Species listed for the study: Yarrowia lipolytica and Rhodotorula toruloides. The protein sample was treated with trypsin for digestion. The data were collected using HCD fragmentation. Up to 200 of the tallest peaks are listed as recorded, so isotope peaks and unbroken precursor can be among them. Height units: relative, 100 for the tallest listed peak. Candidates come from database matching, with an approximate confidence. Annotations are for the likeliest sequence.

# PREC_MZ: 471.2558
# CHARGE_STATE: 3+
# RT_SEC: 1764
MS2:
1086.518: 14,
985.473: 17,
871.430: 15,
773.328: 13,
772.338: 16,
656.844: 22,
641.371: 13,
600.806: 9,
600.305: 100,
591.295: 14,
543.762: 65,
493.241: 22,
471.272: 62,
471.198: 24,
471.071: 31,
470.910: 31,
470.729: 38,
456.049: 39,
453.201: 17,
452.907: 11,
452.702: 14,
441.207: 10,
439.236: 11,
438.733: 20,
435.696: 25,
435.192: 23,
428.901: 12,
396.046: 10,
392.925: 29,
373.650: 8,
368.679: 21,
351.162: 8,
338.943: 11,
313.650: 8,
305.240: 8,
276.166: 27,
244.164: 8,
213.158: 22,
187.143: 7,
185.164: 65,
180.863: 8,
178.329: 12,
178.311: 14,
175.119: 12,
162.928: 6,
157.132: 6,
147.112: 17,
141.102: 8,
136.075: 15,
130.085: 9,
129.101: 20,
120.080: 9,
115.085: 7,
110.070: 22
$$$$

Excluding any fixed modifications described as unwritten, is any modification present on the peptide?
None to report.

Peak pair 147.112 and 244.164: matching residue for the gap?
The interval measures 97.052 and matches proline (P), residue mass 97.053.

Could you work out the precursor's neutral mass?
The neutral mass is 1410.746 Da, from (m/z − 1.00728) × 3.

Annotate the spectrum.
[(147.112, "y1"), (244.164, "y2"), (641.371, "y6"), (871.430, "y8"), (985.473, "y9"), (493.241, "y9++"), (1086.518, "y10"), (543.762, "y10++"), (600.305, "y11++"), (656.844, "y12++"), (213.158, "b2"), (129.101, "y1-H2O"), (130.085, "y1-NH3"), (591.295, "y11-H2O++"), (185.164, "a2"), (600.806, "y11++ M+1")]

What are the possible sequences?
VLLTNDDGRPSPK (almost certain)

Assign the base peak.
m/z: 600.305 | Ion: y11++ | Description: the last 11 residues (LTNDDGRPSPK), charge 2+

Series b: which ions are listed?
b2.

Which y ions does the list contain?
y1, y2, y6, y8, y9, y10, y11 and y12.

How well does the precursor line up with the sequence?
m/z (calc) = 471.2562; error = -0.8 ppm.